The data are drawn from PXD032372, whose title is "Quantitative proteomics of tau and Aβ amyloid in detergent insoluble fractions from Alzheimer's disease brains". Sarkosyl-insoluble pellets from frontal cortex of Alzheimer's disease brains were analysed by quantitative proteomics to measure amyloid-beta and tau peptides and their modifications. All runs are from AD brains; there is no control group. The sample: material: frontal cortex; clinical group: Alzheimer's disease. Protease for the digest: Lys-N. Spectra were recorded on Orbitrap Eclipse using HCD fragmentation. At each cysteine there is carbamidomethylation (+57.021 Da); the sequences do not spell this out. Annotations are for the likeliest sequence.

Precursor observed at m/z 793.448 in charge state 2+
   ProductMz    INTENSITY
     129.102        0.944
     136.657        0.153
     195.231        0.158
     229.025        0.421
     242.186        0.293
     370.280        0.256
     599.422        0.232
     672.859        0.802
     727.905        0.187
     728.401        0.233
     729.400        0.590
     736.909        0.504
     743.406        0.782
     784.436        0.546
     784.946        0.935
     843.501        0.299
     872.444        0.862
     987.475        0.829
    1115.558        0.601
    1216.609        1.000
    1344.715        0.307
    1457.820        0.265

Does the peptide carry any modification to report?
Negative.

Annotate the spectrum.
743.41	y6
872.44	y7 +E
987.48	y8 +D
1115.56	y9 +K
1216.61	y10 +T
1344.72	y11 +K
672.86	y11++
1457.82	y12 +L
729.40	y12++
242.19	b2 +KL
370.28	b3 +K
599.42	b5 +TK
843.50	b7 +DE
727.91	b12++
784.44	precursor-H2O++
784.95	precursor-NH3++
728.40	b12++ isotope

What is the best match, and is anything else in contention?
KLKTKDEPQRETL - secure, 99%

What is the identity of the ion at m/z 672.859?
m/z 672.859 is y11++: the last 11 residues (KTKDEPQRETL), charge 2+.

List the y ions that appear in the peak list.
y6, y7, y8, y9, y10, y11 and y12.